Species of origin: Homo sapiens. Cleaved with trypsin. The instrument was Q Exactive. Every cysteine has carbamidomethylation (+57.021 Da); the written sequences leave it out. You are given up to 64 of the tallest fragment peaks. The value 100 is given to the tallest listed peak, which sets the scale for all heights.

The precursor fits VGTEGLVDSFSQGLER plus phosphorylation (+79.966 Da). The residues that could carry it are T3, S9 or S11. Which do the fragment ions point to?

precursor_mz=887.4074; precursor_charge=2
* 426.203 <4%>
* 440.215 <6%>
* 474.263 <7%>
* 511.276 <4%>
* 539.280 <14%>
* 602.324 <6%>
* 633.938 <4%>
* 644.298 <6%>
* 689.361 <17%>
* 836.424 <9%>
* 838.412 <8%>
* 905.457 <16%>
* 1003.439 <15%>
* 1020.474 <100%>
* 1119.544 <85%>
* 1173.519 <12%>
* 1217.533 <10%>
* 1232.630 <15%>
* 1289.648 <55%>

Modification site S9, peptide VGTEGLVDS[Phospho]FSQGLER. Judged by y6 at 689.361 and y7 at 836.424, the fit is to S9 and not to S11. For y8 at 1003.439 and y10 at 1217.533, S9 gives a match and placement on T3 gives none.

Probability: 0.99
Explained peaks: y4 (474.263), y5 +Q (602.324), y6 +S (689.361), y7 +F (836.424), y8 +S[Phospho] (1003.439), y10 +VD (1217.533), y8-H3PO4 (905.457), y9-H3PO4 (1020.474), y10-H3PO4 (1119.544), y11-H3PO4 (1232.630), y12-H3PO4 (1289.648), b5-H2O (426.203), b6-H2O (539.280), parent-H3PO4++ (838.412)